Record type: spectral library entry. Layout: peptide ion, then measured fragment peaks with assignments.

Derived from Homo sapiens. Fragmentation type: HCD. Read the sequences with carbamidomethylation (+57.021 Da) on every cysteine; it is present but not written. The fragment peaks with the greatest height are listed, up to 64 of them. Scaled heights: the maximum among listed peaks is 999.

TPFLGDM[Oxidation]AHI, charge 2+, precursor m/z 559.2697
	mz:110.07 intensity:371 ann:imm. H
	mz:120.08 intensity:934 ann:imm. F
	mz:127.09 intensity:41
	mz:153.10 intensity:79
	mz:155.08 intensity:51
	mz:156.08 intensity:42
	mz:171.11 intensity:605 ann:a2
	mz:181.10 intensity:50 ann:b2-H2O
	mz:199.11 intensity:425 ann:b2
	mz:209.10 intensity:83 ann:AH internal
	mz:217.13 intensity:644 ann:PF-CO internal
	mz:223.16 intensity:47
	mz:233.16 intensity:424 ann:FL-CO internal
	mz:245.13 intensity:543 ann:PF internal
	mz:251.15 intensity:90 ann:y2-H2O
	mz:261.16 intensity:95 ann:FL internal
	mz:269.16 intensity:660 ann:y2
	mz:282.16 intensity:26
	mz:284.14 intensity:88
	mz:302.15 intensity:72
	mz:320.09 intensity:32 ann:GDM[Oxidation] internal
	mz:328.17 intensity:220 ann:b3-H2O
	mz:340.20 intensity:146 ann:y3
	mz:346.18 intensity:628 ann:b3
	mz:358.21 intensity:133 ann:PFL internal
	mz:391.13 intensity:26 ann:GDM[Oxidation]A internal
	mz:423.24 intensity:179 ann:y4-CH4SO
	mz:429.20 intensity:86
	mz:431.27 intensity:81 ann:a4
	mz:436.19 intensity:95
	mz:441.25 intensity:43 ann:b4-H2O
	mz:443.20 intensity:31
	mz:459.26 intensity:98 ann:b4
	mz:464.19 intensity:178
	mz:476.75 intensity:59 ann:y9-CH4SO++
	mz:479.73 intensity:58
	mz:482.20 intensity:45
	mz:487.23 intensity:164 ann:y4
	mz:500.19 intensity:196
	mz:508.75 intensity:138 ann:y9++
	mz:528.19 intensity:249
	mz:530.26 intensity:74 ann:PFLGD internal
	mz:538.26 intensity:62 ann:y5-CH4SO
	mz:546.20 intensity:71
	mz:549.28 intensity:66
	mz:577.27 intensity:206
	mz:595.28 intensity:755 ann:y6-CH4SO
	mz:602.26 intensity:65 ann:y5
	mz:613.28 intensity:147
	mz:614.27 intensity:42
	mz:641.27 intensity:202 ann:y6-H2O
	mz:659.28 intensity:999 ann:y6
	mz:690.36 intensity:57
	mz:696.34 intensity:73
	mz:708.37 intensity:462 ann:y7-CH4SO
	mz:724.34 intensity:114
	mz:754.36 intensity:85 ann:y7-H2O
	mz:760.34 intensity:73
	mz:772.37 intensity:640 ann:y7
	mz:788.34 intensity:95
	mz:837.43 intensity:45
	mz:855.44 intensity:382 ann:y8-CH4SO
	mz:901.43 intensity:60 ann:y8-H2O
	mz:919.43 intensity:336 ann:y8
Conf.: near certain